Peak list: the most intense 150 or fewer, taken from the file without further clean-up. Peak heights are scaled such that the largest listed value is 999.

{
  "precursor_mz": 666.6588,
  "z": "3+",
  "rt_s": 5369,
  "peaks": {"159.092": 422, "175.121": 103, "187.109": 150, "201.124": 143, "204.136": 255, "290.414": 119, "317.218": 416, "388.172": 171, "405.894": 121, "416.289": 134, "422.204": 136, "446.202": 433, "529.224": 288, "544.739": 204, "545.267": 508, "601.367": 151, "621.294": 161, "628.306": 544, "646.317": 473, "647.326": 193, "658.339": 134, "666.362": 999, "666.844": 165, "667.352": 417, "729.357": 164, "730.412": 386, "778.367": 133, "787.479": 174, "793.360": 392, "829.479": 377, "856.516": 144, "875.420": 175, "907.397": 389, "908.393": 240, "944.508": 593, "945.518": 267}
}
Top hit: SRSDVTM(+15.99)NFDVENAVLGK
Confidence: secure, 99%
Modified residues: oxidation on M7
Chemical formula: C83H136N24O31S
Monoisotopic mass: 1996.9524 Da
Error: +1.1 ppm
Share of listed intensity explained: 62%
Bond coverage: 12 of 17
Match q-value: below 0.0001
Protein match: Coagulation factor XIII A chain (F13a1, Q8BH61)
Location: 515-532
Stretches of unproven order: S1-D4, N13-A14, G17-K18
Explained peaks:
ion	m/z
y2-NH3+	187.109
internal-VT	201.124
y2+	204.136
y3+	317.218
b7-H2O++	388.172
y4+	416.289
b4+	446.202
b5+	545.267
y6+	601.367
b6-H2O+	628.306
b6+	646.317
b6+ iso1	647.326
b7-CH4SO+	729.357
y7+	730.412
b7+	793.360
y8+	829.479
b8+	907.397
b8+ iso1	908.393
y9+	944.508
y9+ iso1	945.518

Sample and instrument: The sample was obtained from Mus musculus. The sample was digested using trypsin. Setup: Orbitrap Exploris 480, HCD.